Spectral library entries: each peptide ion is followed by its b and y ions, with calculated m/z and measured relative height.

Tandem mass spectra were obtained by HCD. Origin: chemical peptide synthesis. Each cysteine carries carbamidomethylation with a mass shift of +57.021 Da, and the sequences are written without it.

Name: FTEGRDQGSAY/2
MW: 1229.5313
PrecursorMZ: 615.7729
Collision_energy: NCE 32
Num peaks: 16
182.081 999 y1
249.123 282 b2
253.118 450 y2
446.201 21 b8++
489.717 47 b9++
525.236 56 b10++
591.289 73 b5
706.315 118 b6
796.358 52 y7
834.374 216 b7
853.380 380 y8
891.396 218 b8
978.428 514 b9
982.422 952 y9
1049.465 486 b10
1083.470 358 y10

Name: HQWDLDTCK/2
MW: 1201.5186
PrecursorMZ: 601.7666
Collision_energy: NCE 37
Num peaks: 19
147.113 334 y1
266.125 999 b2
284.119 15 b4++
307.143 855 y2
340.661 6 b5++
398.175 16 b6++
408.191 706 y3
448.698 12 b7++
452.204 112 b3
523.218 291 y4
567.231 271 b4
636.302 290 y5
680.315 106 b5
751.329 196 y6
795.342 187 b6
896.390 30 b7
937.408 220 y7
1056.420 7 b8
1065.467 51 y8

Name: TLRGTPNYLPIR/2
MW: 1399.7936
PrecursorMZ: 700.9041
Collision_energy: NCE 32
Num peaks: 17
175.119 999 y1
215.139 242 b2
371.240 331 b3
385.256 445 y3
452.238 184 b8++
498.340 125 y4
508.780 77 b9++
529.309 68 b5
593.838 184 y10++
650.380 153 y11++
740.405 209 b7
872.499 902 y7
903.468 350 b8
973.547 120 y8
1016.552 787 b9
1030.568 854 y9
1226.689 381 b11

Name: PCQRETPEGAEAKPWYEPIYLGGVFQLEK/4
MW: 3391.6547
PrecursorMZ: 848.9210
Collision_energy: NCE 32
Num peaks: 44
147.113 110 y1
258.091 66 b2
276.155 37 y2
336.150 21 b5++
386.149 23 b3
386.674 74 b6++
389.239 155 y3
435.200 26 b7++
439.243 15 y8++
495.785 27 y9++
499.722 117 b8++
517.298 118 y4
528.232 80 b9++
542.250 20 b4
563.751 92 b10++
628.272 144 b11++
634.293 42 b16+++
663.791 87 b12++
671.293 64 b5
677.307 171 b17+++
682.385 48 y12++
709.658 365 b18+++
727.838 46 b13++
763.435 52 y6
772.341 205 b6
776.365 54 b14++
820.456 222 y7
828.438 24 y14++
869.404 42 b15++
877.478 999 y8
950.936 61 b16++
970.004 24 y16++
990.562 324 y9
998.436 72 b8
1015.457 344 b17++
1055.458 38 b9
1120.526 204 b19++
1126.495 53 b10
1153.625 322 y10
1202.057 75 b20++
1255.537 49 b11
1326.574 79 b12
1363.762 77 y12
1454.669 92 b13

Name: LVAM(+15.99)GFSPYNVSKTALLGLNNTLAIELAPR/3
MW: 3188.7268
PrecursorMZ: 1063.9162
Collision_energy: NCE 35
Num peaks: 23
175.119 320 y1
213.160 635 b2
272.172 688 y2
284.197 592 b3
343.209 372 y3
431.232 232 b4
456.293 489 y4
585.336 539 y5
635.322 168 b6
698.420 430 y6
722.354 150 b7
756.382 113 b14++
769.457 789 y7
819.407 73 b8
882.541 514 y8
1097.631 463 y10
1211.674 723 y11
1324.758 343 y12
1381.780 999 y13
1494.864 345 y14
1607.948 160 y15
1678.985 85 y16
1780.033 99 y17

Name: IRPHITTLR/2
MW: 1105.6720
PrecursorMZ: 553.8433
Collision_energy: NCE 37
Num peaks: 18
175.119 465 y1
252.656 30 b4++
270.192 275 b2
288.203 28 y2
359.722 68 b6++
370.724 147 y6++
389.251 29 y3
410.245 43 b7++
419.251 238 y7++
490.298 122 y4
497.301 69 y8++
504.304 104 b4
603.382 162 y5
617.388 51 b5
740.441 90 y6
819.484 92 b7
837.494 999 y7
932.568 77 b8

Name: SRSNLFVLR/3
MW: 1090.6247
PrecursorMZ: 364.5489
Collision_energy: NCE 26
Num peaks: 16
175.119 154 y1
194.139 30 y3++
223.111 17 b4++
244.140 21 b2
267.674 50 y4++
279.653 21 b5++
288.203 353 y2
324.216 5 y5++
331.172 57 b3
387.271 999 y3
445.215 734 b4
534.340 596 y4
558.299 726 b5
647.424 8 y5
705.368 115 b6
804.436 6 b7

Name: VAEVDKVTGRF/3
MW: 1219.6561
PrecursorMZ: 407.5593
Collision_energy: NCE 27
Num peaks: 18
166.086 13 y1
171.113 147 b2
240.632 4 y4++
300.155 52 b3
354.214 75 y6++
379.209 68 y3
399.224 9 b4
411.727 99 y7++
461.261 212 y8++
480.257 333 y4
514.251 8 b5
525.783 437 y9++
561.301 999 y10++
579.325 261 y5
642.346 42 b6
707.420 99 y6
822.447 182 y7
921.515 46 y8

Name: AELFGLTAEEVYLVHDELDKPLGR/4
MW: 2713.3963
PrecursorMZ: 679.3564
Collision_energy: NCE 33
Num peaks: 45
175.119 35 y1
201.087 999 b2
221.642 22 y4++
232.140 25 y2
285.690 14 y5++
314.171 379 b3
343.203 41 y6++
345.224 10 y3
442.277 234 y4
461.239 23 b4
464.267 20 y8++
464.593 13 y12+++
518.261 36 b5
518.947 25 y13+++
521.780 32 y9++
551.970 19 y14+++
570.372 281 y5
590.309 274 y10++
594.984 15 y15+++
631.345 27 b6
637.999 30 y16+++
639.844 188 y11++
661.678 64 y17+++
685.399 58 y6
695.360 116 y18+++
696.386 224 y12++
733.055 13 y19+++
752.062 29 y20+++
777.917 457 y13++
798.483 34 y7
801.085 36 y21+++
827.452 259 y14++
891.973 284 y15++
927.526 58 y8
956.494 351 y16++
992.013 334 y17++
1042.537 446 y18++
1042.553 446 y9
1099.079 28 y19++
1127.589 100 y20++
1179.612 185 y10
1201.124 13 y21++
1278.680 58 y11
1391.764 33 y12
1554.828 24 y13

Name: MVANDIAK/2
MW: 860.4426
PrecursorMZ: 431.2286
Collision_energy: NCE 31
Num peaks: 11
147.113 81 y1
218.150 222 y2
231.116 167 b2
302.153 13 b3
331.234 119 y3
365.708 5 y7++
446.261 70 y4
531.223 13 b5
560.304 127 y5
631.341 999 y6
730.409 353 y7

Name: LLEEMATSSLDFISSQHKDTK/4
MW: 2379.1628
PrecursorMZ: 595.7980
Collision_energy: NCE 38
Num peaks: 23
147.113 718 y1
227.175 634 b2
248.160 752 y2
356.218 101 b3
363.187 267 y3
465.736 180 y8++
485.261 340 b4
491.282 226 y4
522.278 228 y9++
595.812 445 y10++
616.301 154 b5
628.341 429 y5
653.325 367 y11++
673.335 121 b18+++
687.338 186 b6
753.383 143 y13++
756.400 143 y6
788.386 95 b7
843.432 287 y7
930.464 999 y8
1043.548 418 y9
1190.616 154 y10
1305.643 99 y11

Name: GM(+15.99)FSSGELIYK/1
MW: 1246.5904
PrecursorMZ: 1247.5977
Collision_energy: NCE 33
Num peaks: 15
147.113 150 y1
205.064 467 b2
310.176 653 y2
352.133 283 b3
423.260 473 y3
439.165 184 b4
536.344 999 y4
665.387 157 y5
712.261 420 b7
722.408 522 y6
809.440 525 y7
825.345 510 b8
896.472 266 y8
938.429 267 b9
1043.541 273 y9